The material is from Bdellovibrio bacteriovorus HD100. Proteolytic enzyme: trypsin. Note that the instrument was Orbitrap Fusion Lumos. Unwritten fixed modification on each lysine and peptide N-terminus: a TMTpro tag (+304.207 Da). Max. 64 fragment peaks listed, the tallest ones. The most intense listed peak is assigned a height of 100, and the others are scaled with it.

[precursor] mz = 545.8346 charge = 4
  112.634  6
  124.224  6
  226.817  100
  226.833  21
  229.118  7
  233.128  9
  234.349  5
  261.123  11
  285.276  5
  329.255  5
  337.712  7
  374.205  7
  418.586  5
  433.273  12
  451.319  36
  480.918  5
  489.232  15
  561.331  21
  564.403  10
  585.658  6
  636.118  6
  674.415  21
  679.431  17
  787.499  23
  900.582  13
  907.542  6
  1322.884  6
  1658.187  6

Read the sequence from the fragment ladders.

The precursor has m/z 545.8346 and charge 4+, which gives a neutral mass of 2179.309 Da.

From a start of water plus a proton (19.018), the y ions read from the C-terminal end:
y1 451.319: +432.301 = K(+304.21)
y2 564.403: +113.084 = L/I
y3 679.431: +115.028 = D
y5 907.542: +228.111 = a mass that would fit D + L/I, or E + V, or M + P
Gap between the last y ion and the whole peptide (MH+): 1272.77 = a gap that this step does not resolve

b ladder (N-terminus first), start = proton (1.007):
b1 433.273: +432.266 = Q with the terminal +304.21
b2 561.331: +128.058 = Q
b3 674.415: +113.084 = L/I
b4 787.499: +113.084 = L/I
b5 900.582: +113.083 = L/I

Between the cleavages of b 900.582 and y 907.542, by the precursor mass: 373.20 = a gap that this step does not resolve

From these steps alone: QQLLL[373.20][228.111]DLK. Leu and Ile weigh the same, so both are written L.

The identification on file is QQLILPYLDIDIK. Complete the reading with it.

373.20 = PYL (calculated 373.200)
228.111 = DI (calculated 228.111)
Total: 2179.311 Da calculated, 2179.309 Da from the precursor.

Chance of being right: 99%
Fragment ions:
- 374.21: internal LPY
- 433.27: b1
- 451.32: y1
- 489.23: internal PYLD
- 561.33: b2
- 564.40: y2
- 674.42: b3
- 679.43: y3
- 787.50: b4
- 900.58: b5
- 907.54: y5